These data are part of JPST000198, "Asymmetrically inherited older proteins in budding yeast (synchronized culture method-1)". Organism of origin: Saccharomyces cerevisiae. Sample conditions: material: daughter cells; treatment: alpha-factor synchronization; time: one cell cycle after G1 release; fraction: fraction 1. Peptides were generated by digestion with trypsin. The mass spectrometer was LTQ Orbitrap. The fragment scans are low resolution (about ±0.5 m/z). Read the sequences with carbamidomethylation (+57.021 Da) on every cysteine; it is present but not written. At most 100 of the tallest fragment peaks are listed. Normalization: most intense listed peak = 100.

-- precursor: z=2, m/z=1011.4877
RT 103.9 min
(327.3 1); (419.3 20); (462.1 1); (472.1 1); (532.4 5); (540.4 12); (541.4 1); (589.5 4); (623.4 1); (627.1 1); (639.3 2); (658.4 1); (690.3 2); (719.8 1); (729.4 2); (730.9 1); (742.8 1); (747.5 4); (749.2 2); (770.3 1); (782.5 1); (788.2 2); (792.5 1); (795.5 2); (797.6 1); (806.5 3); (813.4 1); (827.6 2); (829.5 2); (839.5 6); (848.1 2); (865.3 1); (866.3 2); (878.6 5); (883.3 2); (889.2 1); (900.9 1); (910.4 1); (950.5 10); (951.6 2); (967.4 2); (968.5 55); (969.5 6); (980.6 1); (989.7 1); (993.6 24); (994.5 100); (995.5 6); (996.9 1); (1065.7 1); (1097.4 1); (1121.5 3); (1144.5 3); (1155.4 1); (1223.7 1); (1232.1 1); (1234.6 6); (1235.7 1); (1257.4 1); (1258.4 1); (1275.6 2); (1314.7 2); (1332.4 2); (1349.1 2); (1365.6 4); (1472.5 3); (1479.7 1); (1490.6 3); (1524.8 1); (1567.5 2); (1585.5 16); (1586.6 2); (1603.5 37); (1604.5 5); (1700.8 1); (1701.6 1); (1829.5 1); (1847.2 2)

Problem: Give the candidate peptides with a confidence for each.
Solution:
1) ELEGDLMLQDMGTGIPFR (secure)

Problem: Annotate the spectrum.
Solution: 419.3 [y3], 532.4 [y4], 589.5 [y5], 639.3 [b6-H2O], 690.3 [y6], 729.4 [y7-H2O], 747.5 [y7], 878.6 [y8], 883.3 [b8-H2O], 993.6 [y9], 1121.5 [y10], 1144.5 [b10], 1234.6 [y11], 1235.7 [y11 M+1], 1365.6 [y12], 1472.5 [b14-H2O], 1490.6 [b14], 1603.5 [b15], 1604.5 [b15 M+1], 1700.8 [b16], 1701.6 [b16 M+1]

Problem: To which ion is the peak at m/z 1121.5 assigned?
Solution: Peak m/z 1121.5 -> y10: the last 10 residues (QDMGTGIPFR), charge 1+.